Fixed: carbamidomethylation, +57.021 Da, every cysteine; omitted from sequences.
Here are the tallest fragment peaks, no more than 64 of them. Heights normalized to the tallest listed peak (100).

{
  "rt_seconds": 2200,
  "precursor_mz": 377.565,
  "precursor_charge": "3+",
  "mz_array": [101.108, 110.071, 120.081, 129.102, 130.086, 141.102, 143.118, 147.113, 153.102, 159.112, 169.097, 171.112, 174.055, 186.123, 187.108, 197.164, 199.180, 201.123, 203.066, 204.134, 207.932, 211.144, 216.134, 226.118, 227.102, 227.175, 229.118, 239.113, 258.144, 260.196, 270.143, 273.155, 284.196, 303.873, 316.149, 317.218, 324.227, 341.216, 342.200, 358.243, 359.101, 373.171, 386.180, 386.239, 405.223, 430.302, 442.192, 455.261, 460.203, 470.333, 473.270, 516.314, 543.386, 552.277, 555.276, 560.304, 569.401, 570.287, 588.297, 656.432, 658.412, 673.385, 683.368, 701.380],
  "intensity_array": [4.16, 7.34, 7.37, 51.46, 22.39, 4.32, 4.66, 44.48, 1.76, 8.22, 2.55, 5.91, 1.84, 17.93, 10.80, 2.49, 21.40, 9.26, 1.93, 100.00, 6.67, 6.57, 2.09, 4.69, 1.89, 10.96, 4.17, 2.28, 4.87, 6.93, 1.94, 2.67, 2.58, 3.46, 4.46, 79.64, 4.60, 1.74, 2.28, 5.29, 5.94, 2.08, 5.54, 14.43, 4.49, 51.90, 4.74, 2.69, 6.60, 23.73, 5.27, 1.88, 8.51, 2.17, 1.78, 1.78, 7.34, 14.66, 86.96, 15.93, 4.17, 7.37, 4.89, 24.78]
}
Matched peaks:
m/z 101.108: a1
m/z 129.102: y1-H2O
m/z 130.086: y1-NH3
m/z 143.118: internal GL-CO
m/z 147.113: y1
m/z 159.112: y3++
m/z 171.112: internal GL
m/z 186.123: y2-H2O
m/z 187.108: y2-NH3
m/z 199.180: internal II-CO
m/z 201.123: internal LS
m/z 203.066: internal SD
m/z 204.134: y2
m/z 216.134: b2
m/z 227.175: internal II
m/z 229.118: internal DI
m/z 258.144: internal SGL
m/z 273.155: b3
m/z 284.196: internal ILG
m/z 316.149: internal LSD
m/z 317.218: y3
m/z 342.200: internal DII
m/z 358.243: a4
m/z 373.171: internal GLSD
m/z 386.239: b4
m/z 430.302: y4
m/z 455.261: b5-H2O
m/z 473.270: b5
m/z 543.386: y5
m/z 560.304: a6
m/z 570.287: b6-H2O
m/z 588.297: b6
m/z 658.412: y6
m/z 673.385: a7
m/z 683.368: b7-H2O
m/z 701.380: b7
Putative peptide: KSGLSDIILGK (prob. 99%)
Theoretical neutral mass: 1129.6707 Da
Intensity explained: 81%
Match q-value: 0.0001
Protein match: Epidermal growth factor receptor substrate 15-like 1 (EPS15L1, Q9UBC2)
Location: 45-55
Species: Homo sapiens
Observed mass: 1129.673 Da
Residues the ladder does not order: K1-S2

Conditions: Sample species: Homo sapiens. Conditions of this sample: material: right atrium biopsy; clinical group: mitral valve regurgitation; fraction: 4. For digestion, trypsin was used. Instrument: Q Exactive (fragmentation by HCD).